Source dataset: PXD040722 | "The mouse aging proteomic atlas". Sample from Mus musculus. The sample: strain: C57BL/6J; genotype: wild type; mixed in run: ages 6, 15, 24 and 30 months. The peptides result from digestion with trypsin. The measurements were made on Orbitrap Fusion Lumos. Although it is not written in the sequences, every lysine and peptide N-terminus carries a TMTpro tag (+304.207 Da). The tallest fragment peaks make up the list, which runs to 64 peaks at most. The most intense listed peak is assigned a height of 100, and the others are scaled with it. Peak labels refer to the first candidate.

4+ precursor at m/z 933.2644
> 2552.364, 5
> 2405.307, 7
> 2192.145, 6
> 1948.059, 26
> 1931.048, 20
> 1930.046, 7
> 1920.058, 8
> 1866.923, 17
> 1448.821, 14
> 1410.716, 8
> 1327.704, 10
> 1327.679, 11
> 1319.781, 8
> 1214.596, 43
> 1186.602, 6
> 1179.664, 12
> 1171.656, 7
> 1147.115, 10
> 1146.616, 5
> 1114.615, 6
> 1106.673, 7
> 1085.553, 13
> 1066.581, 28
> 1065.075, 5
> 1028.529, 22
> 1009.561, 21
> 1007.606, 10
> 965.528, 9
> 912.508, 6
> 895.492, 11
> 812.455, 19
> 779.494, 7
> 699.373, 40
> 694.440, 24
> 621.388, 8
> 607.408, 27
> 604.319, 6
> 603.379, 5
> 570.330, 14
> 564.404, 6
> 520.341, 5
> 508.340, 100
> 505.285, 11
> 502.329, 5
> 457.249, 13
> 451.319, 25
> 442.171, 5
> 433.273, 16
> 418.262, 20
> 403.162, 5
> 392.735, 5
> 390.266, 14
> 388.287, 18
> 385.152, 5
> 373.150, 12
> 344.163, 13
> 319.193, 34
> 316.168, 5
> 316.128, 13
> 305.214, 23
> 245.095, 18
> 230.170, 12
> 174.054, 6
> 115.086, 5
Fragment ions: 451.319 -> y1 | 508.340 -> y2 | 607.408 -> y3 | 694.440 -> y4 | 912.508 -> y5 | 1009.561 -> y6 | 505.285 -> y6++ | 1066.581 -> y7 | 1179.664 -> y8 | 433.273 -> b1 | 570.330 -> b2 | 699.373 -> b3 | 812.455 -> b4 | 1028.529 -> b6 | 1085.553 -> b7 | 1214.596 -> b8 | 1327.679 -> b9 | 1948.059 -> b12 | 2192.145 -> b14 | 895.492 -> b5-H2O | 1410.716 -> b10-H2O | 1930.046 -> b12-H2O | 1931.048 -> b12-NH3 | 965.528 -> b12-H2O++ | 1186.602 -> a8 | 1920.058 -> a12 | 245.095 -> int PM[+15.9949] | 316.128 -> int PW[+31.9898] | 344.163 -> int PM[+15.9949]V | 373.150 -> int GPW[+31.9898] | 385.152 -> int PW[+31.9898]S-H2O | 403.162 -> int PW[+31.9898]S | 457.249 -> int PM[+15.9949]VL | 502.329 -> int SK-H2O | 520.341 -> int SK | 603.379 -> int TSK-H2O | 604.319 -> int PM[+15.9949]VLF | 621.388 -> int TSK | 305.214 -> intact tag
Plausible peptides: {"QHEITDGEITSKPM[+15.9949]VLFLGPW[+31.9898]SVGK": "medium, 65%", "QHEITDGEITSKP[+15.9949]MVLFLGPW[+31.9898]SVGK": "very low, 25%"}
Protein match: Sarcalumenin (Srl, Q7TQ48)
Location: 81-105
Organism: Mus musculus
Observed mass: 3729.028 Da